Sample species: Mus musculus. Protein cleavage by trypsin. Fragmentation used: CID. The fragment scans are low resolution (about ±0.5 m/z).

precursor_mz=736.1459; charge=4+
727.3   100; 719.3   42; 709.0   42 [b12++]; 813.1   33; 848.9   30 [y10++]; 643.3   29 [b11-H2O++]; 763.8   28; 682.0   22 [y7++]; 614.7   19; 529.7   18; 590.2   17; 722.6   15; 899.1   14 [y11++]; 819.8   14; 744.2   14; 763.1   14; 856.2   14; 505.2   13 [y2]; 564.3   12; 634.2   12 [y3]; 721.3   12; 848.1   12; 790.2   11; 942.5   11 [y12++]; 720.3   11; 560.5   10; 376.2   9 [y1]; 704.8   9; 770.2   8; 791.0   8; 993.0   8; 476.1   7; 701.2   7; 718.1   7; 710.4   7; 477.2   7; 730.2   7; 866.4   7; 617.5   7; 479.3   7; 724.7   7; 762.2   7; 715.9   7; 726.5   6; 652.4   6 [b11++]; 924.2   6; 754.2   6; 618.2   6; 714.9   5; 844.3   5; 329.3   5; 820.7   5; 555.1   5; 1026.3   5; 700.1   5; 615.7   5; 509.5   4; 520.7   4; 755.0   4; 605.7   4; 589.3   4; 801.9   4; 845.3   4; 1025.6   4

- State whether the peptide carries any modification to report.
  Yes, the following: a TMT 6/10/11-plex tag on the N-terminus, a TMT 6/10/11-plex tag on K16 and a TMT 6/10/11-plex tag on K20.

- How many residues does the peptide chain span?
  Residues: 20.

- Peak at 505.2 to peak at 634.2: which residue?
  Taking the difference yields 129.0, in agreement with glutamate (E), residue mass 129.0.

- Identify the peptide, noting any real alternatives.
  [+229.1629]-ESPVSDLTSTGLYQDK[+229.1629]QEEK[+229.1629] - 0.99